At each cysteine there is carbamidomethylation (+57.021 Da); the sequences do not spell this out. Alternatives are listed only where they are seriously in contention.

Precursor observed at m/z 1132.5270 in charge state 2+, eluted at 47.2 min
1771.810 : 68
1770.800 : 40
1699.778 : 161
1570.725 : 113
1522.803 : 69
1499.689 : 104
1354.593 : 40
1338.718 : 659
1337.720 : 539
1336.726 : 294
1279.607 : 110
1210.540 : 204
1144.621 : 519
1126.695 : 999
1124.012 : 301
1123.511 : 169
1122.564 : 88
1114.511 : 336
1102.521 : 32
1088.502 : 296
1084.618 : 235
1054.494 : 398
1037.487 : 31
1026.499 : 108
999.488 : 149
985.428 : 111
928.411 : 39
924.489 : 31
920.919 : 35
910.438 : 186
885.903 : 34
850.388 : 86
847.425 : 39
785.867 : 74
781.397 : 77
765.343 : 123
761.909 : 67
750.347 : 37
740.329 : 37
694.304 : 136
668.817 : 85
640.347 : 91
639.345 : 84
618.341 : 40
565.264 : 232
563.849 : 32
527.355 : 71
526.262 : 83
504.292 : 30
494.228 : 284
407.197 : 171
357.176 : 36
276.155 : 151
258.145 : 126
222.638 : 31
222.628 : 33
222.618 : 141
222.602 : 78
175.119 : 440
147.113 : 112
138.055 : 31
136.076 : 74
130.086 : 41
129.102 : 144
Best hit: RLAYGGYEGSPQGYAEASMEK
Confidence: very likely, 90%
Competing matches: nothing close
Theoretical neutral mass: 2263.0215 Da
Backbone bonds with an ion: 14 of 20
Organism: Homo sapiens
Peak identities:
- 1054.494: b10
- 1124.012: precursor-NH3++
- 494.228: y4
- 565.264: y5
- 1210.540: y11
- 910.438: b8
- 407.197: y3
- 1123.511: precursor-H2O++
- 1699.778: b16
- 276.155: y2
- 129.102: y1-H2O
- 694.304: y6
- 258.145: y2-H2O
- 765.343: y7
- 1570.725: b15
- 147.113: y1
- 985.428: y9
- 1279.607: b12
- 1026.499: a10
- 1499.689: b14
- 850.388: b16++
- 668.817: b13++
- 781.397: b7
- 785.867: b15++
- 136.076: Y immonium
- 1771.810: b17 isotope
- 130.086: y1-NH3
- 1770.800: b17
- 1354.593: y13
- 618.341: b6
- 928.411: y8
- 750.347: b14++
- 885.903: b17++
- 504.292: b4

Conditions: The biological material was derived from Homo sapiens. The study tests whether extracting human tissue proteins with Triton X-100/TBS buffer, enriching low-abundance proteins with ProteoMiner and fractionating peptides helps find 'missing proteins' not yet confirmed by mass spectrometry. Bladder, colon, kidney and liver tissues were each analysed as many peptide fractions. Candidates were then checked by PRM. Sample conditions: material: kidney tissue; method: LC-MS/MS, Q Exactive HF. Protease used: trypsin. The spectra were recorded with HCD fragmentation.